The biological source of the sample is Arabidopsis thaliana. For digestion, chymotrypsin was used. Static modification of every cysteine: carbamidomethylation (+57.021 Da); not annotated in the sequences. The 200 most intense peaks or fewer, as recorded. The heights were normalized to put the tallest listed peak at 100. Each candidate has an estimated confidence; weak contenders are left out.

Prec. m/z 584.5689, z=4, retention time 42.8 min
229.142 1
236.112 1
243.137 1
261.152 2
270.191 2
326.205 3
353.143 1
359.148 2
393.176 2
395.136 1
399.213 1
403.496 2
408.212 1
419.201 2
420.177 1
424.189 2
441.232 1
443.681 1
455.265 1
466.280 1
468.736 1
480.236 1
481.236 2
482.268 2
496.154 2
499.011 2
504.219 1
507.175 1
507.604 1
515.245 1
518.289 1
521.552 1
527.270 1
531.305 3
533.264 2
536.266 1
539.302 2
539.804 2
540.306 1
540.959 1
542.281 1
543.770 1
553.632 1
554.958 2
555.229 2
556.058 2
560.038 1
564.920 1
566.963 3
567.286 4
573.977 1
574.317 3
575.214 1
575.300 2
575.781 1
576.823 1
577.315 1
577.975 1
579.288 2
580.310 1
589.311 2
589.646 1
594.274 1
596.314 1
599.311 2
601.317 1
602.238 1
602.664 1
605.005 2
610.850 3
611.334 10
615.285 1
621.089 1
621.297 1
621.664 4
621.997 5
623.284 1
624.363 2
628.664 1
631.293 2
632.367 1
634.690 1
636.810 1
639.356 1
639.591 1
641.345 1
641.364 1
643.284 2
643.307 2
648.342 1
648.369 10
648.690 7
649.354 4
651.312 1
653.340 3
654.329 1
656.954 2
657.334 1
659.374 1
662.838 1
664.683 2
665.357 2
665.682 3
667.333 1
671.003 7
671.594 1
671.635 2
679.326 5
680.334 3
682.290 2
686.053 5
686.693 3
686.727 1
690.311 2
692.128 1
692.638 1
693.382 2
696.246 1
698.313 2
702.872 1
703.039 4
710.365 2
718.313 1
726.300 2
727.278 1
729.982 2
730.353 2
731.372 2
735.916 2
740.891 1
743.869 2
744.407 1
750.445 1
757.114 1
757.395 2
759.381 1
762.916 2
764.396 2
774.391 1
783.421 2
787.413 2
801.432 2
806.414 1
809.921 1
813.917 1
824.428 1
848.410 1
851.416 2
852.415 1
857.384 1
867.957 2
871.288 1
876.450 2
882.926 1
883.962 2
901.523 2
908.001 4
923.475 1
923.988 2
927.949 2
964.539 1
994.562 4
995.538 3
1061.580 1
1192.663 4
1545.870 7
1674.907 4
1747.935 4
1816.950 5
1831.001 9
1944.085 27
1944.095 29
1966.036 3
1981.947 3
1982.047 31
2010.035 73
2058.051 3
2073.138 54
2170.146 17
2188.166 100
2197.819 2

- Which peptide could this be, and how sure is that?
  FDELREPNARLPNGRPFPPL (confidence 95%)

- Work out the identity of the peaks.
  y19 (2188.166) | b17 (2010.035) | y18 (2073.138) | a17 (1982.047) | y17 (1944.095) | y19-H2O (2170.146) | y16 (1831.001) | y14 (1545.870) | y17^3 (648.690) | b16^3 isotope (621.997) | b18^3 (703.039) | y9 (994.562) | b15-H2O (1747.935) | y15 (1674.907) | b16^3 (621.664) | y3 (326.205) | internal LR (270.191) | b15^3 (589.311) | b5-H2O (643.307) | b15^3 isotope (589.646) | b16-NH3^2 (923.475) | y12-NH3^2 (659.374) | y11^2 (632.367) | y4-H2O (455.265) | parent-NH3^4 (580.310) | b11-NH3^2 (662.838)